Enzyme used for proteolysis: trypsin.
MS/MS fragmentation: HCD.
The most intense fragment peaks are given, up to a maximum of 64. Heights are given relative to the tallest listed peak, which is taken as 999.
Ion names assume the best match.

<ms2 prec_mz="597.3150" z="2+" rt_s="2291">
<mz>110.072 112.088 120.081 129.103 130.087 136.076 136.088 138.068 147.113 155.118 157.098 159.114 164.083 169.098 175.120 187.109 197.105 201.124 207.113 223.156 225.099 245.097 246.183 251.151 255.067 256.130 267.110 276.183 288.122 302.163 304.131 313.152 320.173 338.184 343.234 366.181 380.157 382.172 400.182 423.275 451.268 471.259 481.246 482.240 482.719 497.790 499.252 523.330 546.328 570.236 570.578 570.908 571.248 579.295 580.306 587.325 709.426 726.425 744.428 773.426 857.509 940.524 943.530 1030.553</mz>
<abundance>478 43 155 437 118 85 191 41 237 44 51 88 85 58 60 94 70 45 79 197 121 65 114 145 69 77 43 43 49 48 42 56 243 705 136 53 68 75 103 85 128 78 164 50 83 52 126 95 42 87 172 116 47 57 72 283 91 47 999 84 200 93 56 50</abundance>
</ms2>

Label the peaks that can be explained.
120.081 is imm(F) | 129.103 is y(1)-H2O | 130.087 is y(1)-NH3 | 147.113 is y(1) | 159.114 is a(2) | 169.098 is b(2)-H2O | 187.109 is b(2) | 246.183 is y(2) | 256.130 is b(3)-H2O | 343.234 is y(3) | 523.330 is y(5)-CH4SO | 587.325 is y(5) | 709.426 is y(7)-CH4SO | 773.426 is y(7) | 943.530 is y(9)-CH4SO

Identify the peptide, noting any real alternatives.
1. VSSFSVPM[Oxidation]PVK - highly likely

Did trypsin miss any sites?
No site was missed.

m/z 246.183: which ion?
The ion observed at m/z 246.183 is y(2). It represents the last 2 residues (VK), charge 1+.

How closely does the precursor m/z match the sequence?
The expected m/z is 597.3154, making the error -0.6 ppm.

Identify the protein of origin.
Sorting assembly machinery 35 kDa subunit (SAM35, P14693), residues 2 to 12.